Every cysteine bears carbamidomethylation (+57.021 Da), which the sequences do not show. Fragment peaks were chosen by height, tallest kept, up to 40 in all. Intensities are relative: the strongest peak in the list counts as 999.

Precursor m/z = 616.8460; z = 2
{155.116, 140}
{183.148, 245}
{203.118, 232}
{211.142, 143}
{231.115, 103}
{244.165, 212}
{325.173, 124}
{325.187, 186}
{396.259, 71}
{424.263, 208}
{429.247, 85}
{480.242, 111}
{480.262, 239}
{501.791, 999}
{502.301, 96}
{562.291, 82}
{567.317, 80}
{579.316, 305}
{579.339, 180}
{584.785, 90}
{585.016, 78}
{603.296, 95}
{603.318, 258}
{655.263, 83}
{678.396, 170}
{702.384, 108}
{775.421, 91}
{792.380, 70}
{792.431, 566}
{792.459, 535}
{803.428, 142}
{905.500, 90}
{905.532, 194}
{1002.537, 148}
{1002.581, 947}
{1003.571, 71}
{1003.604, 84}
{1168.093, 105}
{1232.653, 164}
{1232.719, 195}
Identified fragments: a2 203.118; b2 231.115; int(PIN) 325.187; y4 480.262; y9 2+ 501.791; y5-NH3 562.291; y10 2+ 567.317; y5 579.316; y6 678.396; y7-NH3 775.421; y7 792.431; y8 905.532; y9 1002.581
Candidates, best first:
1) VMPINVVGFTR 99%
Formula: C56H93N15O14S
Mass error: +2.2 ppm
Matched intensity: 52%
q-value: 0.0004
Precursor neutral mass: 1231.677 Da
Order not fixed by the main ion series: G8-R11

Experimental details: The digestion used trypsin.